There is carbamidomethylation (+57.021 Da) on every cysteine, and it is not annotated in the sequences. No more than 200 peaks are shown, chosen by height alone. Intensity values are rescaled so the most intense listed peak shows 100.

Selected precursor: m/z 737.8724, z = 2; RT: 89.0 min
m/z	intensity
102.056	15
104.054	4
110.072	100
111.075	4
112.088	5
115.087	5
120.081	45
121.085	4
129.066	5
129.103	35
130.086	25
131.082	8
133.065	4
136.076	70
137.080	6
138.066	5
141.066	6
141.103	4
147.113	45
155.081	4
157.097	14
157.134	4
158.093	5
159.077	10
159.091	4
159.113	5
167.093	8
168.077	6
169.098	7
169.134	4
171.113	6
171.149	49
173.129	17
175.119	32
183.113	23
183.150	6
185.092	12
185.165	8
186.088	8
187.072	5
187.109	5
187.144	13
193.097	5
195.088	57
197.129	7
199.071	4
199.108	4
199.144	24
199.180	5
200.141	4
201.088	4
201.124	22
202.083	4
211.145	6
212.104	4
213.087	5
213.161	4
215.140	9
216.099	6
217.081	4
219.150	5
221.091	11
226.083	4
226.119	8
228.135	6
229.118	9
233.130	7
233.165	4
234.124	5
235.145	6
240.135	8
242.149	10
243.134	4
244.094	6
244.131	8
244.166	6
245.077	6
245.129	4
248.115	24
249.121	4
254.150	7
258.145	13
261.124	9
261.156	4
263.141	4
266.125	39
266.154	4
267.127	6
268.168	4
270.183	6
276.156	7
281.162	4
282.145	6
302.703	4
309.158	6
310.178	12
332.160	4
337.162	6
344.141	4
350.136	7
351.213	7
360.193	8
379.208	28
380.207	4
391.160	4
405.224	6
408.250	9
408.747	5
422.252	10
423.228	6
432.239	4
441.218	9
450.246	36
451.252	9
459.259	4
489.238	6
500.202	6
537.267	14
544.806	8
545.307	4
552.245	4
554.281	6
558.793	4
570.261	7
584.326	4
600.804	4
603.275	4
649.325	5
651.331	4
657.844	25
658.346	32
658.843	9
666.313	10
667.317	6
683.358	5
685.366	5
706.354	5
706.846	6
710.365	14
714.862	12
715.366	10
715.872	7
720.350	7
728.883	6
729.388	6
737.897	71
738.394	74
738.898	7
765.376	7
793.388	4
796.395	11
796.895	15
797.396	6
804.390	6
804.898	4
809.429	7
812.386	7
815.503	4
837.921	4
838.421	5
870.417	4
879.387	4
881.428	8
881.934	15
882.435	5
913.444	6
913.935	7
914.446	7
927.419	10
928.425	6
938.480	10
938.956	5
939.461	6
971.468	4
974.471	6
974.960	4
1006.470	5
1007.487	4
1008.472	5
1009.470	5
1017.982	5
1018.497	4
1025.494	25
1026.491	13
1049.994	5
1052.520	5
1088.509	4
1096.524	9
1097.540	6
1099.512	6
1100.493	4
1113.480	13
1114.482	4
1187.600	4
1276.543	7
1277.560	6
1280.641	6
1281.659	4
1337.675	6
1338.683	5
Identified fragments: 147.11 -> y1 +K; 276.16 -> y2 +E; 423.23 -> y3 +F; 537.27 -> y4 +N; 666.31 -> y5 +E; 765.38 -> y6 +V; 1025.49 -> y8 +PY; 1096.52 -> y9 +A; 1280.64 -> y11 +AL; 1337.68 -> y12 +G; 195.09 -> b2 +HG; 266.13 -> b3 +A; 379.21 -> b4 +L; 450.25 -> b5 +A; 710.37 -> b7 +PY; 809.43 -> b8 +V; 405.22 -> b8 2+; 938.48 -> b9 +E; 1052.52 -> b10 +N; 129.10 -> y1-H2O; 130.09 -> y1-NH3; 258.15 -> y2-H2O; 1007.49 -> y8-H2O; 1008.47 -> y8-NH3; 248.12 -> b3-H2O; 432.24 -> b5-H2O; 167.09 -> a2; 351.21 -> a4; 422.25 -> a5; 129.07 -> int. GA; 141.10 -> int. AP-CO; 169.10 -> int. AP; 201.12 -> int. VE-CO; 216.10 -> int. EN-CO; 226.08 -> int. EN-H2O; 229.12 -> int. VE; 233.13 -> int. PY-CO; 235.15 -> int. YV-CO; 242.15 -> int. GAL; 244.09 -> int. EN; 261.12 -> int. PY; 263.14 -> int. YV; 332.16 -> int. APY; 360.19 -> int. PYV; 391.16 -> int. ENF; 489.24 -> int. PYVE; 603.28 -> int. PYVEN; 102.06 -> E immonium; 110.07 -> H immonium; 120.08 -> F immonium; 136.08 -> Y immonium; 111.08 -> H immonium isotope; 121.09 -> F immonium isotope; 137.08 -> Y immonium isotope; 249.12 -> b3-H2O isotope; 267.13 -> b3 isotope; 451.25 -> b5 isotope; 667.32 -> y5 isotope; 1009.47 -> y8-NH3 isotope; 1026.49 -> y8 isotope; 1338.68 -> y12 isotope
Leading candidate: HGALAPYVENFEK
Estimated probability: 99%
Modifications: none | Precursor error: +3.4 ppm | Intensity explained: 44% | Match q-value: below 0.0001 | Protein: DNA primase small subunit (pri-1, P34471) | Neutral mass: 1473.730 Da | Residues whose order the peaks leave open: P6-Y7

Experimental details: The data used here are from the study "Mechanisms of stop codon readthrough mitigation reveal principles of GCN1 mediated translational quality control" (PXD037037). The study's record names Caenorhabditis elegans and Homo sapiens. Proteins were proteolysed with trypsin. How were the spectra acquired? On Q Exactive HF, using HCD.